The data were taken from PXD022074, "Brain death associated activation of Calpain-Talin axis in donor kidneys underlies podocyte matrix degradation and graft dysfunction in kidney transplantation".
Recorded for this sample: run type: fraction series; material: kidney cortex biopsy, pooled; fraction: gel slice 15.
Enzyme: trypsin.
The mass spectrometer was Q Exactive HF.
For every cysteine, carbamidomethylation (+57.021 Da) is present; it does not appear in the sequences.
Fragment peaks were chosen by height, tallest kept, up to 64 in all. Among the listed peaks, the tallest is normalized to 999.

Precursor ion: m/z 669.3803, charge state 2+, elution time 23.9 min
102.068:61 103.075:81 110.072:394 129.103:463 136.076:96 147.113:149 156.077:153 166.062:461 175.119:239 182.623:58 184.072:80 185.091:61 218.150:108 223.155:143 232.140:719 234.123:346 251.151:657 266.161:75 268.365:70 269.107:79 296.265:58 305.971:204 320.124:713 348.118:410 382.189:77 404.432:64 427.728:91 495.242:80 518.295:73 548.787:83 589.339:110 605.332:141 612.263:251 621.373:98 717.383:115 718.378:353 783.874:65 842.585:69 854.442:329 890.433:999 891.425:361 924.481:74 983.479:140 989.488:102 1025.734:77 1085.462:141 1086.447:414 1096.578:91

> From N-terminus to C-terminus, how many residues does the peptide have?
11 amino acid residues.

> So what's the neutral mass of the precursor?
That works out to 1336.746 Da: (m/z − 1.00728) × 2.

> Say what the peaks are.
y2 232.140, imm(H) 110.072, y7 854.442, y1 175.119, y10 2+ 605.332, y8 983.479, y6 717.383, b5 621.373, y7 2+ 427.728, y9 1096.578, y9 2+ 548.787

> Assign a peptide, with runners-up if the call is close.
KLLEHKEIDGR
Assignment confidence: 99%

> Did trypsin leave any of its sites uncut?
The sequence shows 2: after K1 and K6.